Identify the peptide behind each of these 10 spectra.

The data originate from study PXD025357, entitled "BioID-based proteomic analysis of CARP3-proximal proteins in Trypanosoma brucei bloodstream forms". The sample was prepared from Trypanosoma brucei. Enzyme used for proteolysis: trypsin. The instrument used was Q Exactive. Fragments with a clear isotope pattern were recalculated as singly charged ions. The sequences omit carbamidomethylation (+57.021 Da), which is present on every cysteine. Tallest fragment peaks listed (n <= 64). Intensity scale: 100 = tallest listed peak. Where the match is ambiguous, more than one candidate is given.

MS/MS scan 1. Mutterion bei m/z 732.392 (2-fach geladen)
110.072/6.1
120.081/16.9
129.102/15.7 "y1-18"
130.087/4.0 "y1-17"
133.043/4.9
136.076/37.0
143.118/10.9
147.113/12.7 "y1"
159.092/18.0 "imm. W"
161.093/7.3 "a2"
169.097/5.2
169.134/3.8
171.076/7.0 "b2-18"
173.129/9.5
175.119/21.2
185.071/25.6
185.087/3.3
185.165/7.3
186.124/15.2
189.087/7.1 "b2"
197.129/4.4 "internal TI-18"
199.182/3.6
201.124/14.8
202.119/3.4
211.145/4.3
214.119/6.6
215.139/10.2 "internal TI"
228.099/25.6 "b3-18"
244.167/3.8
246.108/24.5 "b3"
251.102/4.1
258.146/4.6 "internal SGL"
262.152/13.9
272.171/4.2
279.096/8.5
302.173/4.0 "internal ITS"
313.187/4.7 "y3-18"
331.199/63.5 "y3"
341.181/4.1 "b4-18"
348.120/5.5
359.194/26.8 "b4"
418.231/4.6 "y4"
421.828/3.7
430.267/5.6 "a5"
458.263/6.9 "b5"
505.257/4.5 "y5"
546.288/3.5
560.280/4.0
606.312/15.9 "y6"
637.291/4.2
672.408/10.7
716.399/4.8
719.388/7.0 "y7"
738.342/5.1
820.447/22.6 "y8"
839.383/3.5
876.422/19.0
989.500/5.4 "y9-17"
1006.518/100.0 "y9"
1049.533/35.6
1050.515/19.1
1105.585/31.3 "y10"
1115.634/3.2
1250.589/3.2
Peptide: TSGLVWTITSSPSK
Reliability: 99%
Lower-ranked matches: none
Mods: none; Intensity explained: 55%

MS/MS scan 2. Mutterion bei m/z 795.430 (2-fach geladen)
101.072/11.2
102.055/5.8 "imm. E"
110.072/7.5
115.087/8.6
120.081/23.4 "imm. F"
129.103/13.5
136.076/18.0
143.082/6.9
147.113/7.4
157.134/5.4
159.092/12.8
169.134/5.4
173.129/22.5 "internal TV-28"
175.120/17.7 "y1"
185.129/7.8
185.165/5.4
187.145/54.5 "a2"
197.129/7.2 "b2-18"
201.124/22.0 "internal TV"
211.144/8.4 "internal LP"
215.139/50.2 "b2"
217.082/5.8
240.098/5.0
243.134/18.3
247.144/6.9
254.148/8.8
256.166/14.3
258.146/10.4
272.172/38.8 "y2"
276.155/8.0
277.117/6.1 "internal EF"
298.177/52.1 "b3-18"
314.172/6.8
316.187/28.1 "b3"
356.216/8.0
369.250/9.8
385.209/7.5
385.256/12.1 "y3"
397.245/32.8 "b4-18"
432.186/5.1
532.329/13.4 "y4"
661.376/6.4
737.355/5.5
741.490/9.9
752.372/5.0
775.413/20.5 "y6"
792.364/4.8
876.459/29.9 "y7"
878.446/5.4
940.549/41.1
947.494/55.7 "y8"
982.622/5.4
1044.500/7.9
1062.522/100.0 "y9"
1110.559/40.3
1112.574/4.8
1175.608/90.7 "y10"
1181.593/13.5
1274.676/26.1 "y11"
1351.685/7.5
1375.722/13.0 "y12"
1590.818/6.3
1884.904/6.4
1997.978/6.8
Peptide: TLTVLDATNEFLPR
Reliability: 99%
Lower-ranked matches: none
Mods: none; Intensity explained: 65%

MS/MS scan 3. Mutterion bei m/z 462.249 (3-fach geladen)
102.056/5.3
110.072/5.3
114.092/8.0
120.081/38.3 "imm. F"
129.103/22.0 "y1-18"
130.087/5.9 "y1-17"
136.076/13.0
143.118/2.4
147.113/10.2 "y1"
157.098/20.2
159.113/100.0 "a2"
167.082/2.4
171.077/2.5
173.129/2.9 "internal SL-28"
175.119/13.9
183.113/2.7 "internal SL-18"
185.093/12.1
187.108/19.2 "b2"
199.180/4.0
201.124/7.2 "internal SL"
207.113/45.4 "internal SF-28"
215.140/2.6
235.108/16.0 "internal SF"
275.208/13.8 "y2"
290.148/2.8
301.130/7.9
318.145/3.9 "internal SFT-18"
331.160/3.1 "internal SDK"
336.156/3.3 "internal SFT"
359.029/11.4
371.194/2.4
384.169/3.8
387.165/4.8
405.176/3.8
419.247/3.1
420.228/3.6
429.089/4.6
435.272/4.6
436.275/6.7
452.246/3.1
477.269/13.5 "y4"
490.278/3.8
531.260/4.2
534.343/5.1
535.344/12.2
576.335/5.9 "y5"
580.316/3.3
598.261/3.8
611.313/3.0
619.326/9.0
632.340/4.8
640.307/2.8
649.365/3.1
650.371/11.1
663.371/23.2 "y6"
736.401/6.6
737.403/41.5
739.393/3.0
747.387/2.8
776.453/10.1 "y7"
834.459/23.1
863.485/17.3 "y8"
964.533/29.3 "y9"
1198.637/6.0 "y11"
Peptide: SVSFTSLSVSDKK
Reliability: 99%
Lower-ranked matches: none
Mods: none; Intensity explained: 57%

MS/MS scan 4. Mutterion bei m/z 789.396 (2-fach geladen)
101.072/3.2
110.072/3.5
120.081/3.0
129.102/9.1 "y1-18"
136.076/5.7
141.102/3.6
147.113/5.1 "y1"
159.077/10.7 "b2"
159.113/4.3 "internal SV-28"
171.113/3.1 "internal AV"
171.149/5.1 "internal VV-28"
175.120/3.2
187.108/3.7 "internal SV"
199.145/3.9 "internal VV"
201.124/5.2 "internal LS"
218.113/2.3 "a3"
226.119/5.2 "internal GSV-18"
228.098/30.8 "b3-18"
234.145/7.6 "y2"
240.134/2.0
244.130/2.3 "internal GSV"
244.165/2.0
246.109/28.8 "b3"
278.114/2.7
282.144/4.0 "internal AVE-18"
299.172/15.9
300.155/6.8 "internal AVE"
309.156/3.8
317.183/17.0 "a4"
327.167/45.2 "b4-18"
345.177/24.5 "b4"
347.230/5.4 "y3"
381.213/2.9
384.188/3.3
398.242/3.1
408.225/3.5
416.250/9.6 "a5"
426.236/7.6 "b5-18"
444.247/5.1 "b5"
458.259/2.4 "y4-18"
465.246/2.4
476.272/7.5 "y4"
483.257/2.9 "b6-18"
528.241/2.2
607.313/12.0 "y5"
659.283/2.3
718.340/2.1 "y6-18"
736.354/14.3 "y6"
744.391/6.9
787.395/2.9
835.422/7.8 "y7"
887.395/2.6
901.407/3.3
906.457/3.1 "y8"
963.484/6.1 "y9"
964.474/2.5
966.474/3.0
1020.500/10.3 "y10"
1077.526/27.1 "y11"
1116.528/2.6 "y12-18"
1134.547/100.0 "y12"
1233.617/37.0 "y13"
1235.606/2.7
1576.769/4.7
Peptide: TGSVVGGGGAVEMELSK
Reliability: 99%
Lower-ranked matches: none
Mods: none; Intensity explained: 83%

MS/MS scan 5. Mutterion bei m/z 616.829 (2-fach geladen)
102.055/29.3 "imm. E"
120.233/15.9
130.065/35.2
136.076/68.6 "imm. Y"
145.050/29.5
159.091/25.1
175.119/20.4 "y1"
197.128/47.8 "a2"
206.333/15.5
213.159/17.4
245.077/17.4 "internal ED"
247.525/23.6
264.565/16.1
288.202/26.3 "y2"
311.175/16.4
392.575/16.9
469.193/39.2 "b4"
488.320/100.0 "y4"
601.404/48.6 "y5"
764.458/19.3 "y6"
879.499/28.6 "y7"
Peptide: [Gln->pyro-Glu]-QLEDYLSIIR
Reliability: 99%
Lower-ranked matches: none
Mods: cyclisation to pyroglutamate on the N-terminus; Intensity explained: 68%

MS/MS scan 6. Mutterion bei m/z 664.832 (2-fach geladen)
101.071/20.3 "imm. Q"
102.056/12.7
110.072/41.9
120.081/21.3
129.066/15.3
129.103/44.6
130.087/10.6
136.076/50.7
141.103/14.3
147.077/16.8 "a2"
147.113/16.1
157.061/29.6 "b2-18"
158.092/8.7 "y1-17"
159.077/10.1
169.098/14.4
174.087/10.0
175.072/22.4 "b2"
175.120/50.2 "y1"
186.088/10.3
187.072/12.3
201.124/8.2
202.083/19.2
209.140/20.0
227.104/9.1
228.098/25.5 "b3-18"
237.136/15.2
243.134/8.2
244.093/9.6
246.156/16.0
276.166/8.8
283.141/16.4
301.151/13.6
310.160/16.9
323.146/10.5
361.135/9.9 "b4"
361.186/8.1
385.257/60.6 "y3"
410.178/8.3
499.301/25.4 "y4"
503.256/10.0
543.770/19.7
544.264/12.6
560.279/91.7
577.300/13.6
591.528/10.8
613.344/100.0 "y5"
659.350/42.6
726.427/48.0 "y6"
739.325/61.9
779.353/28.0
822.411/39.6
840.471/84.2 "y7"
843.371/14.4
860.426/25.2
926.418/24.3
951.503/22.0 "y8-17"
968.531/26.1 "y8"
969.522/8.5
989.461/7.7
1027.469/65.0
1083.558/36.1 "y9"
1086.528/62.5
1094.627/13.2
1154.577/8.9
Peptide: SSADQNINNPLR
Reliability: 99%
Lower-ranked matches: none
Mods: none; Intensity explained: 36%

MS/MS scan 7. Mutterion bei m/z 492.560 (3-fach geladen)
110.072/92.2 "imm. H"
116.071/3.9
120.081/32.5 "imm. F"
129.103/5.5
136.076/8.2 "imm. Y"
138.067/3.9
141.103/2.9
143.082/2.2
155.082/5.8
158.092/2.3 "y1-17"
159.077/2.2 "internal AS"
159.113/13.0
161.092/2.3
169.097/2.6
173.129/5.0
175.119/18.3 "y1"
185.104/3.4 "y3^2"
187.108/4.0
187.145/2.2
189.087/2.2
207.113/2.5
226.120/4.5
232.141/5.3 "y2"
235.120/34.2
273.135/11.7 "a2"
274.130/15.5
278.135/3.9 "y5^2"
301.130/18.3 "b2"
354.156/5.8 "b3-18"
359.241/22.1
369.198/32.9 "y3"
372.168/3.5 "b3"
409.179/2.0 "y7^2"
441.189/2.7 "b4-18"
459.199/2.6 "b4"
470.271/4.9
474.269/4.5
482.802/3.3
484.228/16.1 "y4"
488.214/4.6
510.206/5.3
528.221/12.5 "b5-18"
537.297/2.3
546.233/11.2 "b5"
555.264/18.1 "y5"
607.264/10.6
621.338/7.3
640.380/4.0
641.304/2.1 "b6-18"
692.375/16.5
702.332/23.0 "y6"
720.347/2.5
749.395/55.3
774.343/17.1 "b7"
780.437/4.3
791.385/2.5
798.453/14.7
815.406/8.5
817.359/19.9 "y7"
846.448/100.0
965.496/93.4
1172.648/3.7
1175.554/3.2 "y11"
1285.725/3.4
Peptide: HYASSIDFADHGR
Reliability: 99%
Lower-ranked matches: none
Mods: none; Intensity explained: 43%

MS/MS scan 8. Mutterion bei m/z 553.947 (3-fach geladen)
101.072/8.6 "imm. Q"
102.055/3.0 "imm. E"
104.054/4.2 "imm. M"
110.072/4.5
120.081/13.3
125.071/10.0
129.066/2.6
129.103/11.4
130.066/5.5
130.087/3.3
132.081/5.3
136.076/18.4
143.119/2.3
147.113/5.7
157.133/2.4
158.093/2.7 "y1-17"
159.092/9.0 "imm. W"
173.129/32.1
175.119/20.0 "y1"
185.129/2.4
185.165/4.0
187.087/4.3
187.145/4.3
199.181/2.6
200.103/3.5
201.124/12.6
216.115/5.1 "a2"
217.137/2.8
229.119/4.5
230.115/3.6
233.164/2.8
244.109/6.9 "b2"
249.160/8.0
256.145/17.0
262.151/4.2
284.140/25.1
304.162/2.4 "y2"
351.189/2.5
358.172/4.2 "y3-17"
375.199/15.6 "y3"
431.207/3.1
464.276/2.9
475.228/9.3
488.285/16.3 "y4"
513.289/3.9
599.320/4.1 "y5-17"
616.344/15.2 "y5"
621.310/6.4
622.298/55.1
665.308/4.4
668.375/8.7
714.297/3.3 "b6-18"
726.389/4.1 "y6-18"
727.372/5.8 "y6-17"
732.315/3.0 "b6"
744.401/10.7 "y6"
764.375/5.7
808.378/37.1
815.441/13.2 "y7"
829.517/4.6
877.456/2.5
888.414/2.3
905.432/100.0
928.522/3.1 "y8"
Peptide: GWTQQMLAQQIAER
Reliability: 99%
Lower-ranked matches: none
Mods: none; Intensity explained: 26%

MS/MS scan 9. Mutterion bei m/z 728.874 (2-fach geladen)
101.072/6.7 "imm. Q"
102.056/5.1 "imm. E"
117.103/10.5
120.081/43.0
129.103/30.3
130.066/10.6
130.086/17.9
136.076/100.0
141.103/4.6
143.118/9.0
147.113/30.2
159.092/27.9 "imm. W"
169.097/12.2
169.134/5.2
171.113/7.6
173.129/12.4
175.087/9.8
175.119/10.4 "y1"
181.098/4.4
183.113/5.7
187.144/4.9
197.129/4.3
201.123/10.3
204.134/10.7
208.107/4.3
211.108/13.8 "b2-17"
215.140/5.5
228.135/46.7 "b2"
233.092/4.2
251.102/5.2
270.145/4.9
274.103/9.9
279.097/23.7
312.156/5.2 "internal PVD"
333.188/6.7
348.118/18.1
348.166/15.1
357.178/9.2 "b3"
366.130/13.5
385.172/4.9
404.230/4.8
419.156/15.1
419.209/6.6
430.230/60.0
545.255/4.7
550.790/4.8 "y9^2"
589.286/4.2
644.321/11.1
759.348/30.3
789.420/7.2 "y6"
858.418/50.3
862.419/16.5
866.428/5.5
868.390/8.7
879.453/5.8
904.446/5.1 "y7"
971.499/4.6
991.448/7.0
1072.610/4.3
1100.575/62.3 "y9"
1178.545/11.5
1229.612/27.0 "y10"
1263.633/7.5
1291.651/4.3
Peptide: VQEPVDWDTVLR
Reliability: 90%
Lower-ranked matches: none
Mods: none; Intensity explained: 24%

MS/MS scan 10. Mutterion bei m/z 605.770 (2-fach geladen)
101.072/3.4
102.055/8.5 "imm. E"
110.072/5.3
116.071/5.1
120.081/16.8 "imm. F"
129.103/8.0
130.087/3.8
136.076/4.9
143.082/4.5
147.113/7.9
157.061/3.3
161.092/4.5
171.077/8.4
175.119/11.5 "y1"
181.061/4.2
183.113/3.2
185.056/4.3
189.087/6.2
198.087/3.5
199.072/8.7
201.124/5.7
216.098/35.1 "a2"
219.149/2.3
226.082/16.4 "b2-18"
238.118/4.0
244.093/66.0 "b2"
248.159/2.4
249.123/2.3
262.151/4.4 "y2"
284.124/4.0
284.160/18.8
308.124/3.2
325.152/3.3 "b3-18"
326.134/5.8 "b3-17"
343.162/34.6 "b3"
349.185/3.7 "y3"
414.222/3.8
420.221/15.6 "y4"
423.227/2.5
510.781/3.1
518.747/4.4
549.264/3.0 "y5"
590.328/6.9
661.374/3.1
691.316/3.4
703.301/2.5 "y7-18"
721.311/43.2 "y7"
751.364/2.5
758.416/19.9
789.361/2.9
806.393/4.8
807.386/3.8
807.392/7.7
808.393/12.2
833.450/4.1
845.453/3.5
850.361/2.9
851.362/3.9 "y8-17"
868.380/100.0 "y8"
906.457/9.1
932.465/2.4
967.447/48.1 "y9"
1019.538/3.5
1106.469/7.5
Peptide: NEVFDGEASSR
Reliability: 99%
Lower-ranked matches: none
Mods: none; Intensity explained: 63%